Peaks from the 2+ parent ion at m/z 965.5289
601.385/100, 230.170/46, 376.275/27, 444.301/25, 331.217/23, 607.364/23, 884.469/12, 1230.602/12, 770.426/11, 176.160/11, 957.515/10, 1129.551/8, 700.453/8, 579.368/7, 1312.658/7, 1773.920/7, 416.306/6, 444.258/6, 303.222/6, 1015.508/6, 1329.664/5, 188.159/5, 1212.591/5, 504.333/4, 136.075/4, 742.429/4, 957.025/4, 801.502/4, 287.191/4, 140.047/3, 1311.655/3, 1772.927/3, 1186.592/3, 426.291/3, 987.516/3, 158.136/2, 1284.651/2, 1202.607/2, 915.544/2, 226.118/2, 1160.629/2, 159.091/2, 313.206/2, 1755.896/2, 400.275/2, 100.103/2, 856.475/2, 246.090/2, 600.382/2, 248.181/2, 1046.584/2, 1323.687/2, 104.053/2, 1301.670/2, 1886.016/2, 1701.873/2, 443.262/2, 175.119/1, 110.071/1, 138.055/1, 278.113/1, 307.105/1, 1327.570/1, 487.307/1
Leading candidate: (tmt)-TLYYNMNTVPQK(tmt)
Posterior probability: 99%
Lower-ranked matches: none in contention
Modified residues: a TMT 6/10/11-plex tag on the N-terminus and a TMT 6/10/11-plex tag on K12
Formula: C82[13C]8H142N18[15N]2O24S
Calculated monoisotopic mass: 1929.0436 Da
Precursor error: -0.2 ppm
Intensity explained: 80%
From protein: Hypoxia up-regulated protein 1 (NEMVEDRAFT_v1g172038, A7SM46)
Measured neutral mass: 1929.043 Da
Ion assignments:
ion	m/z
y3	601.385
cleaved tag	230.170
y1	376.275
b2	444.301
b1	331.217
b3	607.364
b5	884.469
b8	1230.602
b4	770.426
b7	1129.551
y4	700.453
a3	579.368
a2	416.306
a1	303.222
b6	1015.508
b9	1329.664
b8-H2O	1212.591
y2	504.333
Y immonium	136.075
a4	742.429
y5	801.502
b9-H2O	1311.655
b2-H2O	426.291
a6	987.516
a8	1202.607
y6	915.544
internal PQ	226.118
y8	1160.629
a5	856.475
internal NM	246.090
y7	1046.584
y9	1323.687
M immonium	104.053
a9	1301.670
internal YN	278.113
y2-NH3	487.307

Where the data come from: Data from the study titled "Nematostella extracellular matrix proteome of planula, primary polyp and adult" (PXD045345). The sample comes from Nematostella vectensis. The sample: material: decellularized mesoglea (extracellular matrix). The proteins had been digested by trypsin. Measurements were performed with Q Exactive as the instrument.